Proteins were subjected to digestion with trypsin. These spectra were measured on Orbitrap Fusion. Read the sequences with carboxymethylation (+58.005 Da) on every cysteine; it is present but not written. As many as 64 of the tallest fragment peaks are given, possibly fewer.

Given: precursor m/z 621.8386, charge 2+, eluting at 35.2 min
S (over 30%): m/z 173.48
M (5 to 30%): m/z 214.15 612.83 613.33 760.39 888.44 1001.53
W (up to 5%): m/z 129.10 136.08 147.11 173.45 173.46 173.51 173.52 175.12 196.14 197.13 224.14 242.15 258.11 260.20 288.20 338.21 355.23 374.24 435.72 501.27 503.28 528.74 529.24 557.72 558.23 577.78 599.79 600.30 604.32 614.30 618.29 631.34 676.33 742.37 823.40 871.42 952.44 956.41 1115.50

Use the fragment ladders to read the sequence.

A neutral mass of 1241.663 Da follows from the precursor at m/z 621.8386 with charge 2+.

Beginning at water plus a proton (19.018), read the y ions from the C-terminus:
y1 147.11: +128.09 = K
y2 260.20: +113.09 = L/I
y3 374.24: +114.04 = N
y4 503.28: +129.04 = E
y5 631.34: +128.06 = Q
y6 760.39: +129.05 = E
y7 888.44: +128.05 = Q
y8 1001.53: +113.09 = L/I
Remaining mass between the last y ion and MH+: 241.14 = possibly L/I + Q

b series | from N-terminus | start H+ (1.007):
b2 242.15: +241.14 = possibly L/I + Q
b3 355.23: +113.08 = L/I

That gives <241.14>LQEQENLK; these steps do not settle the rest. Read L as L or I.

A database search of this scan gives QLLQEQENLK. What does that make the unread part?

241.14 Da is QL, whose residues add up to 241.143.
The peptide's calculated mass is 1241.662 Da.

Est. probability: 99%
Peaks accounted for: 129.10 y1-H2O; 147.11 y1; 214.15 a2; 224.14 b2-H2O; 242.15 b2; 260.20 y2; 338.21 b3-NH3; 355.23 b3; 374.24 y3; 435.72 y7-H2O++; 501.27 y8++; 503.28 y4; 612.83 precursor-H2O++; 613.33 precursor-H2O++ isotope; 631.34 y5; 742.37 y6-H2O; 760.39 y6; 871.42 y7-NH3; 888.44 y7; 1001.53 y8
Probable co-eluting peptide: KYEFGESDLR, charge 2, m/z 622.30; its peaks: 175.12 y1; 288.20 y2; 676.33 y6; 823.40 y7; 952.44 y8; 956.41 b8; 1115.50 y9